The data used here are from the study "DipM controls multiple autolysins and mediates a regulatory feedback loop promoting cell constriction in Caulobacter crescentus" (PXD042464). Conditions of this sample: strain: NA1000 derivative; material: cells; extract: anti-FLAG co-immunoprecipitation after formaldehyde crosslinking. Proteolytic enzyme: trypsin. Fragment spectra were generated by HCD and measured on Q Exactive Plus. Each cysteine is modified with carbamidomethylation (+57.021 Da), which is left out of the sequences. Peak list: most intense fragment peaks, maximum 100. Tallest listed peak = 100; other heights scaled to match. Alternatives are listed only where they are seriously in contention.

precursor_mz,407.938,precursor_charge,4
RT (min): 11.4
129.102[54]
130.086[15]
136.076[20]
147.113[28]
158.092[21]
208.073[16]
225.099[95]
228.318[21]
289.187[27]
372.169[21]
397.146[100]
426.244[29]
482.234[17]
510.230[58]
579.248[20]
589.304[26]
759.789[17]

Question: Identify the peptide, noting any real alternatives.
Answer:
#1 SHGDLSENAEYHAAK (0.99)

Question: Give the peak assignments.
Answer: [(129.10, "y1-18"), (130.09, "y1-17"), (136.08, "immonium Y"), (147.11, "y1"), (225.10, "b2"), (289.19, "y3"), (372.17, "int YHA"), (397.15, "b4"), (426.24, "y4"), (482.23, "a5"), (510.23, "b5"), (579.25, "b6-18"), (589.30, "y5")]

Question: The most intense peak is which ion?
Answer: The peak at m/z 397.146 is assigned to b4, which represents the first 4 residues (SHGD), charge 1+.

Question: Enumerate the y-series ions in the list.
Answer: y1, y3, y4 and y5.

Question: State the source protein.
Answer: Transcription elongation factor GreA (greA, B8H1V7), residues 38 to 52.

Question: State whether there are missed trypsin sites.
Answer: No.